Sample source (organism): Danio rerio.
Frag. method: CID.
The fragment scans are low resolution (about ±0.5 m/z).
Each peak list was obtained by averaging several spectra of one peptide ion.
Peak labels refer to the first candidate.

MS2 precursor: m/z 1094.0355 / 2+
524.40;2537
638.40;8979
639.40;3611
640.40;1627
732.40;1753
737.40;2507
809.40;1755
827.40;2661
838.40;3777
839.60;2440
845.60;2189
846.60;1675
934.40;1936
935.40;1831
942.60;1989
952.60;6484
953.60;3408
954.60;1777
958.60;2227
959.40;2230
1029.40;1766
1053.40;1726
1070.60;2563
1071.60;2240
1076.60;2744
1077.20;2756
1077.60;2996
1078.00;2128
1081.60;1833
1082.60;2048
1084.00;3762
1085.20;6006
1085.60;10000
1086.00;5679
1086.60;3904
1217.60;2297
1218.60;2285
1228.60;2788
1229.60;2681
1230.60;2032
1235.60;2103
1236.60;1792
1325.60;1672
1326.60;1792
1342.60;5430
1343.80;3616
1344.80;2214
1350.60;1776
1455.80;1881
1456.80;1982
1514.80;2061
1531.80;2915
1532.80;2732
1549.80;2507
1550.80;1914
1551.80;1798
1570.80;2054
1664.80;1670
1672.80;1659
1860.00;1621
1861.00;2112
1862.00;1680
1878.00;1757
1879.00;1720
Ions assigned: y(4) (524.40); y(5) +N (638.40); y(6) +V (737.40); y(7) +T (838.40); y(8) +N (952.60); y(10) +EF (1228.60); y(11) +N (1342.60); y(12) +I (1455.80); y(13) +D (1570.80); y(16)^2 +LMT (958.60); b(7) (732.40); b(8) +I (845.60); b(9) +N (959.40); b(11) +EF (1235.60); b(14) +NTV (1549.80); b(17) +NDV (1878.00); y(8)-18 (934.40); y(9)-18 (1081.60); y(9)-17 (1082.60); y(11)-17 (1325.60); b(8)-18 (827.40); b(9)-17 (942.60); b(10)-18 (1070.60); b(11)-18 (1217.60); b(14)-18 (1531.80); b(17)-18 (1860.00); b(17)-17 (1861.00); prec-18^2 (1085.20); y(5) iso1 (639.40); y(7) iso1 (839.60); y(8) iso1 (953.60); y(10) iso1 (1229.60); b(11) iso1 (1236.60); y(12) iso1 (1456.80); b(14) iso1 (1550.80); b(17)-17 iso1 (1862.00); b(17) iso1 (1879.00)
Match: ATVLMTDINEFNTVNDVYK [almost certain]
PTMs: none
Theoretical neutral mass: 2186.0565 Da
Backbone bonds with an ion: 11 of 18
Order not fixed by the main ion series: A1-V3, L4-T6, E10-F11, D16-V17, Y18-K19